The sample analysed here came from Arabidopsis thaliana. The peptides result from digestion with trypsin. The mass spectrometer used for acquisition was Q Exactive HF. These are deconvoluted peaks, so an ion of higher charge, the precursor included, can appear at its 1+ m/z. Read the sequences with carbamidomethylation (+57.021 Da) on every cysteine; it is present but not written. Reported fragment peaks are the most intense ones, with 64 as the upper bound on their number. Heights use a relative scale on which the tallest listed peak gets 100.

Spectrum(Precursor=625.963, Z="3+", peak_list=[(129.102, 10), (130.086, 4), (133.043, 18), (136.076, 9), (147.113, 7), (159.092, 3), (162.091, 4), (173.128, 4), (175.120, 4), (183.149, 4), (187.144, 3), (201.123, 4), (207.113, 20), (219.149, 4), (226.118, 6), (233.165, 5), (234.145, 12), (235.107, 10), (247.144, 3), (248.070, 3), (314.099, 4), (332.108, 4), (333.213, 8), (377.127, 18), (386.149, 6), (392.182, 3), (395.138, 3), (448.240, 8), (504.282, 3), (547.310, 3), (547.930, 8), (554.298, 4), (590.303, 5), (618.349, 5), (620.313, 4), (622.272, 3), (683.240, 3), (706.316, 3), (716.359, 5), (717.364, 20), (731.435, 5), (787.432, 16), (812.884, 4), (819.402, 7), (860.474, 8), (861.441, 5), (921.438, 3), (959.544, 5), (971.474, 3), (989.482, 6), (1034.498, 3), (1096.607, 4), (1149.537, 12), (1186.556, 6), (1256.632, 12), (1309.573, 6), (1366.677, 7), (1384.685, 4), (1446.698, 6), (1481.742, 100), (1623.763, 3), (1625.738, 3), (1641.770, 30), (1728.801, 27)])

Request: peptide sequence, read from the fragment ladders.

The precursor, m/z 625.963 with charge state 3+, has neutral mass 1874.867 Da.

We read the y series from the C-terminus, starting from water plus a proton (19.018):
y1 147.113: +128.095 = K
y2 234.145: +87.032 = S
y3 333.213: +99.068 = V
y4 448.240: +115.027 = D
y5 547.310: +99.070 = V
y6 618.349: +71.039 = A
y7 731.435: +113.086 = L/I
y8 860.474: +129.039 = E
y9 959.544: +99.070 = V
y10 1096.607: +137.063 = H
y11 1256.632: +160.025 = C(+57.02)
y12 1384.685: +128.053 = Q
y13 1481.742: +97.057 = P
y14 1641.770: +160.028 = C(+57.02)
y15 1728.801: +87.031 = S
MH+ minus the last y ion: 147.07 = F

Start at 1.007 (a proton) and follow the b series from the N-terminus:
b2 235.107: +234.100 = a gap that could be A + Y, or F + S, or H + P
b3 395.138: +160.031 = C(+57.02)

So the match is FSCPQCHVELAVDVSK, and its mass works out to 1874.866 Da. The masses do not tell L from I, so that choice is not read from the ladders.

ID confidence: 99%
Peak labels:
129.102 y1-H2O
130.086 y1-NH3
133.043 Imm-C(cam)
147.113 y1
207.113 a2
226.118 PQ internal
234.145 y2
235.107 b2
248.070 SC internal
333.213 y3
377.127 b3-H2O
386.149 CPQ internal
395.138 b3
448.240 y4
547.310 y5
547.930 y14^3
618.349 y6
620.313 y11-NH3^2
622.272 PQCHV internal
706.316 b12-NH3^2
731.435 y7
812.884 y14-NH3^2
860.474 y8
959.544 y9
1096.607 y10
1256.632 y11
1366.677 y12-H2O
1384.685 y12
1481.742 y13
1623.763 y14-H2O
1641.770 y14
1728.801 y15